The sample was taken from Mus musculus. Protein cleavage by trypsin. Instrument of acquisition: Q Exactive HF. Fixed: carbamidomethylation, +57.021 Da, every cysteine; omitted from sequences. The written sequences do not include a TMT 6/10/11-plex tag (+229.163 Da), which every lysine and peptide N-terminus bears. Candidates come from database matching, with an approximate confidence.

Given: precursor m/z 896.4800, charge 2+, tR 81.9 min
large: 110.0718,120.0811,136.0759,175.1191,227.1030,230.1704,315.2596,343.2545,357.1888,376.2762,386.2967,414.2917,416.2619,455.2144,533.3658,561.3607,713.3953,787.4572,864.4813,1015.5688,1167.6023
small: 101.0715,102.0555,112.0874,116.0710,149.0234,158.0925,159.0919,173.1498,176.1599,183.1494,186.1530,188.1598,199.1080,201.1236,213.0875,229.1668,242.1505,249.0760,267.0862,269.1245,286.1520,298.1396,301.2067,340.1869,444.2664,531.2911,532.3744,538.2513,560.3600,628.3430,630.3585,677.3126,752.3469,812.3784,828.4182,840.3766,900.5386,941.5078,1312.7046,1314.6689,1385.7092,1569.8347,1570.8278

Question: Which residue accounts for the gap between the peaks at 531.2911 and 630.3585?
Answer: The step is 99.0674; valine (V) has residue mass 99.0684 and matches it.

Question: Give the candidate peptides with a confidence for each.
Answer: LAFPELDM(+15.99)VDLQR, 0.99

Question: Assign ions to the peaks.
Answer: [(101.0715, "Imm-Q"), (102.0555, "Imm-E"), (112.0874, "Imm-R-NH3"), (120.0811, "Imm-F"), (158.0925, "y1-NH3"), (175.1191, "y1"), (199.1080, "PE-CO internal"), (227.1030, "PE internal"), (230.1704, "intact tag"), (242.1505, "LQ internal"), (286.1520, "y2-NH3"), (315.2596, "a1"), (340.1869, "PEL internal"), (343.2545, "b1"), (386.2967, "a2"), (414.2917, "b2"), (416.2619, "y3"), (455.2144, "PELD internal"), (531.2911, "y4"), (533.3658, "a3"), (561.3607, "b3"), (630.3585, "y5"), (713.3953, "y6-CH4SO"), (787.4572, "b5"), (828.4182, "y7-CH4SO"), (864.4813, "precursor-CH4SO 2+"), (900.5386, "b6"), (941.5078, "y8-CH4SO"), (1015.5688, "b7"), (1167.6023, "y10-CH4SO"), (1312.7046, "b10-CH4SO"), (1314.6689, "y11-CH4SO"), (1385.7092, "y12-CH4SO")]

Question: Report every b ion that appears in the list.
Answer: b1, b2, b3, b5, b6 and b7.

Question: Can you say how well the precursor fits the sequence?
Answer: The calculated m/z equals 896.4793; accordingly, the error equals +0.8 ppm.

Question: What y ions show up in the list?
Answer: y1, y3, y4 and y5.

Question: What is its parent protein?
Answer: Haloacid dehalogenase-like hydrolase domain-containing 5 (Hdhd5, Q91WM2), residues 162 to 174.